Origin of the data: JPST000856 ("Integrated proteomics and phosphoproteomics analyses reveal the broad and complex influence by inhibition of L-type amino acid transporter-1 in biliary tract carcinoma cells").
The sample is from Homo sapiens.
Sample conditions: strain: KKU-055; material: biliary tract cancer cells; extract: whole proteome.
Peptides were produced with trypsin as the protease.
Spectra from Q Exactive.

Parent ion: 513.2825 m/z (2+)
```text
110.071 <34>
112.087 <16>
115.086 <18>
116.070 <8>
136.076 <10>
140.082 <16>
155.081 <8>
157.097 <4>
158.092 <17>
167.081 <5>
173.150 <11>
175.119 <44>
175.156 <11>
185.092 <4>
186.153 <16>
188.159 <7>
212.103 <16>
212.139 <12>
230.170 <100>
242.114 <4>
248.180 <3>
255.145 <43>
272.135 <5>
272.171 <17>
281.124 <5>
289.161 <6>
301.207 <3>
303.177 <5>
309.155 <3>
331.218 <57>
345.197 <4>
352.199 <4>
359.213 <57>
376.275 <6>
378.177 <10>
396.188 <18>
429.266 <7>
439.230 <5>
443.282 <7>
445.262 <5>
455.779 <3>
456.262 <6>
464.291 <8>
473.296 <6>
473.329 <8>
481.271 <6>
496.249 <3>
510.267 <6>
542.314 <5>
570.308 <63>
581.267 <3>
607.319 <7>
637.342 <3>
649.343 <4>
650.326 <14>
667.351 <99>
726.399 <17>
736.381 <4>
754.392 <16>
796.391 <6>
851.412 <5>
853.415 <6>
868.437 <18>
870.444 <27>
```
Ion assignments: imm. R-NH3 112.087, internal PG 155.081, internal PS-CO 157.097, y1-NH3 158.092, internal PS-H2O 167.081, y1 175.119, internal PS 185.092, internal PGG 212.103, intact tag 230.170, internal GPS 242.114, y2-NH3 255.145, y2 272.171, internal PGGP 309.155, a1 331.218, b1 359.213, internal PGGPS 396.188, y4-NH3 439.230, b2 456.262, y5-NH3 496.249, a4 542.314, b4 570.308, y7-NH3 650.326, a6 726.399, b6-H2O 736.381, b6 754.392
Sequence: (tmt)-EPGGPSPR (99%)
PTMs: a TMT 6/10/11-plex tag on the N-terminus; Precursor mass error: -0.0 ppm; Share of listed intensity explained: 56%; Backbone bonds with an ion: 5 of 7; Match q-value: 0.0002; Source protein: Phosphoribosylformylglycinamidine synthase (PFAS, O15067); Location: 1057-1064; Measured neutral mass: 1024.550 Da; Residues the ladder does not order: P5-S6